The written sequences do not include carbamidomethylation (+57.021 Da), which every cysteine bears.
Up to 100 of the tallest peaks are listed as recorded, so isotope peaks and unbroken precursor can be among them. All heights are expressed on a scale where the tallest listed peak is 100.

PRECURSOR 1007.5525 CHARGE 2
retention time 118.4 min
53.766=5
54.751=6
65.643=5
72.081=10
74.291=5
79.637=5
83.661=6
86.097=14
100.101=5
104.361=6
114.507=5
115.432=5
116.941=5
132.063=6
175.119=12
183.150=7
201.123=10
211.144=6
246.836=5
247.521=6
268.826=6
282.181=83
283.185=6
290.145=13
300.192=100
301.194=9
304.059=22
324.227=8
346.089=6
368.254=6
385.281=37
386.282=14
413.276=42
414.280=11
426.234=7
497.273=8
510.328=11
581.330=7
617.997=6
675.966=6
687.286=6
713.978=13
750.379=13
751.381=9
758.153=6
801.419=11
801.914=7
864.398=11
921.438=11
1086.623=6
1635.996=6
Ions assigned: 175.119 is y1 | 290.145 is y2 | 750.379 is y6 | 921.438 is y8 | 801.419 is y16(2+) | 201.123 is b2 | 300.192 is b3 | 413.276 is b4 | 510.328 is b5 | 282.181 is b3-H2O | 385.281 is a4 | 183.150 is internal-LP-CO | 211.144 is internal-LP | 324.227 is internal-LPL | 426.234 is internal-PLGSA | 497.273 is internal-PLGSAA | 72.081 is immonium V | 86.097 is immonium L/I | 283.185 is b3-H2O+i | 301.194 is b3+i | 386.282 is a4+i | 414.280 is b4+i | 751.381 is y6+i | 801.914 is y16(2+)+i
Peptide: ISVLPLGSAALAGNPYSLDR, 0.90
Modifications: none; Precursor error: +0.5 ppm; Matched intensity: 71%; Protein match: Argininosuccinate lyase (CNAG_02825, J9VHI3); Measured neutral mass: 2013.090 Da; Order not fixed by the main ion series: I1-S2, L6-A12, G13-N14, P15-L18

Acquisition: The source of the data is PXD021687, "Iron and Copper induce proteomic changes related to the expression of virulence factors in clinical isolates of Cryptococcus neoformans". The sample analysed here came from Cryptococcus neoformans VNI. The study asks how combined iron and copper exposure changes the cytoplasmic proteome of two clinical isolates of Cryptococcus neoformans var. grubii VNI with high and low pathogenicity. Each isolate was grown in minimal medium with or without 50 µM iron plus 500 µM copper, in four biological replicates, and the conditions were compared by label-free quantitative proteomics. Sample conditions: strain: clinical isolate 2807 (VNI); material: cytoplasmic protein extract of yeast cells; medium: minimal medium. Digestion enzyme: trypsin. Tandem mass spectra were obtained on Q Exactive HF.